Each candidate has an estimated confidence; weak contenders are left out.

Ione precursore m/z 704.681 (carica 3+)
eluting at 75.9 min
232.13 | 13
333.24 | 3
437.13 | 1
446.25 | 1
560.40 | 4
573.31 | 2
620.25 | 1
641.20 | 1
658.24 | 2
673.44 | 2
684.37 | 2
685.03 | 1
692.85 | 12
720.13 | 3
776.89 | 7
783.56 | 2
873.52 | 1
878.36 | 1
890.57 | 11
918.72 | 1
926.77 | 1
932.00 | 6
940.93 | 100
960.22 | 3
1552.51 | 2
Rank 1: QDITAEGYDFVEAINLTGR (prob. 0.90)
Formula: C92H142N24O33; Calculated mass: 2111.0171 Da; Bonds covered: 8 of 18; Species: Butyrivibrio fibrisolvens; Order taken from the database: Q1-E6, G7-Y8, D9-V11, E12-A13, G18-R19
Ion assignments: 232.13 [y2+] | 333.24 [y3+] | 446.25 [y4+] | 673.44 [y6+] | 873.52 [y8+] | 658.24 [b6+] | 878.36 [b8+] | 720.13 [b13++] | 1552.51 [b14+] | 776.89 [b14++] | 890.57 [b16++] | 940.93 [b17++] | 932.00 [b17-H2O++]

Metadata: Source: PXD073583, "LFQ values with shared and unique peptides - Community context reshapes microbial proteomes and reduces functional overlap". Recorded for this sample: medium: YCFA medium. The peptides result from digestion with trypsin. Fragmentation = CID. Expect fragment mass errors of up to 0.5 m/z.